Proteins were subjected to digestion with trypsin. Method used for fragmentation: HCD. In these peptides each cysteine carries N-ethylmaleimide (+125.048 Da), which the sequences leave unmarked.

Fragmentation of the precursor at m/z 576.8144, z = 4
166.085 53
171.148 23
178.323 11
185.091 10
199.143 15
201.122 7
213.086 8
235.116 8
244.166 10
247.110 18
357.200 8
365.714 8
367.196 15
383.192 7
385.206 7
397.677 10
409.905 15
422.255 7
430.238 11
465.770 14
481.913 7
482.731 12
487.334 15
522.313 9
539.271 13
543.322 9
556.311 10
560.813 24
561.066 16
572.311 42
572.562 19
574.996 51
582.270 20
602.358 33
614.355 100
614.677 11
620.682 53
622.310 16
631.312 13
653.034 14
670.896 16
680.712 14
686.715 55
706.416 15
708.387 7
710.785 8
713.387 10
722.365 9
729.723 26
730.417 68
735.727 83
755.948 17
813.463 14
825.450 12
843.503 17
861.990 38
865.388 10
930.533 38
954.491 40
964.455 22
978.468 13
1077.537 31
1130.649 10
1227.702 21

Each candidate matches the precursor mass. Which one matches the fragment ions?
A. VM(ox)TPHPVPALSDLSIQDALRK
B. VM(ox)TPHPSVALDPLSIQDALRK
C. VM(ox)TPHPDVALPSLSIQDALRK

C

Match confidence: 0.99
Annotation:
| m/z | ion |
|---|---|
| 487.334 | y(4) |
| 602.358 | y(5) |
| 730.417 | y(6) |
| 365.714 | y(6)^2 |
| 843.503 | y(7) |
| 422.255 | y(7)^2 |
| 930.533 | y(8) |
| 465.770 | y(8)^2 |
| 522.313 | y(9)^2 |
| 1130.649 | y(10) |
| 1227.702 | y(11) |
| 614.355 | y(11)^2 |
| 409.905 | y(11)^3 |
| 670.896 | y(12)^2 |
| 706.416 | y(13)^2 |
| 755.948 | y(14)^2 |
| 813.463 | y(15)^2 |
| 861.990 | y(16)^2 |
| 574.996 | y(16)^3 |
| 620.682 | y(17)^3 |
| 653.034 | y(18)^3 |
| 686.715 | y(19)^3 |
| 735.727 | y(20)^3 |
| 247.110 | b(2) |
| 582.270 | b(5) |
| 397.677 | b(7)^2 |
| 964.455 | b(9) |
| 482.731 | b(9)^2 |
| 1077.537 | b(10) |
| 539.271 | b(10)^2 |
| 631.312 | b(12)^2 |
| 713.387 | y(6)-NH3 |
| 357.200 | y(6)-NH3^2 |
| 622.310 | b(12)-H2O^2 |
| 722.365 | b(14)-H2O^2 |
| 560.813 | p-CH4SO^4 |
| 572.311 | p-H2O^4 |
| 572.562 | p-NH3^4 |
| 185.091 | internal PS |
| 201.122 | internal SL |
| 213.086 | internal PD |
| 235.116 | internal PH |
| 383.192 | internal PDVA |
| 385.206 | internal PSLS |
| 561.066 | p-CH4SO^4 isotope |